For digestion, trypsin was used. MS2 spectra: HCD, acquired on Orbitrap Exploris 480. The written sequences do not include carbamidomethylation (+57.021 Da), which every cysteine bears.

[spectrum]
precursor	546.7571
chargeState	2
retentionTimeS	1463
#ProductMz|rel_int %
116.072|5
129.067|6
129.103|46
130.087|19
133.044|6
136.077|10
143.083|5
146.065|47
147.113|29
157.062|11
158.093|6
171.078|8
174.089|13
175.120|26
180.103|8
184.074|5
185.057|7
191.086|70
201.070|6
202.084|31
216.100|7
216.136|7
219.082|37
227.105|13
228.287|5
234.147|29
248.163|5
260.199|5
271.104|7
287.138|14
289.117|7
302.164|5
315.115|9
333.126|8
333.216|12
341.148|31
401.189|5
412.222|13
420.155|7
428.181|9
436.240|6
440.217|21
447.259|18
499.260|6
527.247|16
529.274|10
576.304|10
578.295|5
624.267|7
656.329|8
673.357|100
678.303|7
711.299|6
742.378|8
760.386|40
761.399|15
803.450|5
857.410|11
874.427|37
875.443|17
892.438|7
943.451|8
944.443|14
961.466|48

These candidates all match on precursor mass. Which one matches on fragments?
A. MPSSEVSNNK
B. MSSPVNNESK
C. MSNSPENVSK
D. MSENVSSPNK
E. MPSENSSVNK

MSNSPENVSK, listed as C. Counting the matched b and y ions gives 2 for A, 5 for B, 12 for C, 4 for D and 3 for E.

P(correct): 99%
Explained peaks:
y1-18	129.10
y1-17	130.09
y1	147.11
internal SN-28	174.09
internal SN-18	184.07
a2	191.09
b2-18	201.07
internal SN	202.08
y2-18	216.14
b2	219.08
internal PE	227.11
y2	234.15
internal SNS-18	271.10
internal SNS	289.12
b3-18	315.12
b3	333.13
y3	333.22
internal PEN	341.15
b4	420.16
internal NSPE	428.18
internal PENV	440.22
y4	447.26
internal PENVS	527.25
y5	576.30
y6-17	656.33
y6	673.36
y7-18	742.38
y7	760.39
y8-17	857.41
y8	874.43
y9-18	943.45
y9-17	944.44
y9	961.47